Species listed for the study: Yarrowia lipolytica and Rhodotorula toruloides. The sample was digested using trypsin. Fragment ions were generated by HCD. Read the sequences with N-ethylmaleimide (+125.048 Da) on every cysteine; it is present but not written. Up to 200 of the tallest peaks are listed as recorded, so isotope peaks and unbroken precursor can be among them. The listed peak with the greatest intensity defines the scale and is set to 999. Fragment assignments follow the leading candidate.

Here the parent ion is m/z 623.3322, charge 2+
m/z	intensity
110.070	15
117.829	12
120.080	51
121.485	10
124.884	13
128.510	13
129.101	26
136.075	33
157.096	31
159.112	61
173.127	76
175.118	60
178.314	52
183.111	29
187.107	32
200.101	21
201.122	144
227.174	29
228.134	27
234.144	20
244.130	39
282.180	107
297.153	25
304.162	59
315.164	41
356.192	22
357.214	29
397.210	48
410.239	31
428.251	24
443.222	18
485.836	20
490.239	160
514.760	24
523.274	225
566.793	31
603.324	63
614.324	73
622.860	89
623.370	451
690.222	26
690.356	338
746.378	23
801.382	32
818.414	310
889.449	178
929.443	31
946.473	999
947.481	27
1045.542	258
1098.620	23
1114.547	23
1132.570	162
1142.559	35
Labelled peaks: 129.101 -> internal-VG-CO, 157.096 -> internal-VG, 159.112 -> internal-SV-CO, 173.127 -> a2, 175.118 -> y1, 183.111 -> b2-H2O, 187.107 -> internal-SV, 200.101 -> internal-AQ, 201.122 -> b2, 228.134 -> internal-VGA, 244.130 -> internal-SVG, 282.180 -> b3-H2O, 304.162 -> y2, 315.164 -> internal-SVGA, 356.192 -> internal-VGAQ, 357.214 -> b4, 410.239 -> b5-H2O, 428.251 -> b5, 490.239 -> y3, 514.760 -> y9-NH3++, 523.274 -> y9++, 566.793 -> y10++, 603.324 -> y4, 614.324 -> precursor-H2O++, 690.356 -> y5, 801.382 -> y6-NH3, 818.414 -> y6, 889.449 -> y7, 929.443 -> y8-NH3, 946.473 -> y8, 947.481 -> y8 isotope, 1045.542 -> y9, 1114.547 -> y10-H2O, 1132.570 -> y10
Candidate: LSVGAQSLWER (0.99)
Molecular formula: C55H88N16O17
Error: -1.2 ppm
Intensity explained: 79%
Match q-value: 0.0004
Measured neutral mass: 1244.650 Da
Residues whose order the peaks leave open: none